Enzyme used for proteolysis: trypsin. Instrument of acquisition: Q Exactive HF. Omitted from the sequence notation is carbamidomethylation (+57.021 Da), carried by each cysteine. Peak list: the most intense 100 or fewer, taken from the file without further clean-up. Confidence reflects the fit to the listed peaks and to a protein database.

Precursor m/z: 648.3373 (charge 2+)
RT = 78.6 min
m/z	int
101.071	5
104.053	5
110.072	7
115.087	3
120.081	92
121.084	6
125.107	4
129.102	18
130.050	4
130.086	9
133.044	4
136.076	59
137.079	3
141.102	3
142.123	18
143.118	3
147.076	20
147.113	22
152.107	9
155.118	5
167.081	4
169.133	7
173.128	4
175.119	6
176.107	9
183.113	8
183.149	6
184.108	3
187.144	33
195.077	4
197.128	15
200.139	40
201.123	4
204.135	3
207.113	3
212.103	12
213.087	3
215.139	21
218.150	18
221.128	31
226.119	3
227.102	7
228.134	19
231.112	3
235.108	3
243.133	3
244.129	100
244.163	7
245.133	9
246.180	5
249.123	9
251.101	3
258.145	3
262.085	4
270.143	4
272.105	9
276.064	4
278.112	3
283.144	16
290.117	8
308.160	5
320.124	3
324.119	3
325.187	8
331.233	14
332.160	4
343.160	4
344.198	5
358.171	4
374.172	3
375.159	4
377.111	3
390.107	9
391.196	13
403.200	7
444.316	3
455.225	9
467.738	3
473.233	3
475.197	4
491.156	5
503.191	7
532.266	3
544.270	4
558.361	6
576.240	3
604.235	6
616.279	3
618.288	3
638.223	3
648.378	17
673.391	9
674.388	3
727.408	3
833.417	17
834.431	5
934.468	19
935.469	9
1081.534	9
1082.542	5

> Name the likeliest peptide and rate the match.
  LTFTCDNILAK | 0.99

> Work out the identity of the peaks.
{"120.081": "immonium F", "200.139": "y2-H2O", "187.144": "a2", "147.113": "y1", "215.139": "b2", "934.468": "y8", "129.102": "y1-H2O", "218.150": "y2", "833.417": "y7", "197.128": "b2-H2O", "331.233": "y3", "673.391": "y6", "130.086": "y1-NH3", "935.469": "y8 iso1", "1081.534": "y9", "390.107": "int CDN", "503.191": "int CDNI", "558.361": "y5", "121.084": "immonium F iso1", "491.156": "int TCDN", "344.198": "b3-H2O", "1082.542": "y9 iso1", "133.044": "immonium C(cam)", "201.123": "y2-NH3", "343.160": "int DNI", "444.316": "y4", "532.266": "y9-H2O^2", "377.111": "int TCD", "467.738": "y8^2"}

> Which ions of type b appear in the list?
b2.

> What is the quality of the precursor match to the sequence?
Calculated m/z 648.3368 implies an error of +0.7 ppm.

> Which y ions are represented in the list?
y1, y2, y3, y4, y5, y6, y7, y8 and y9.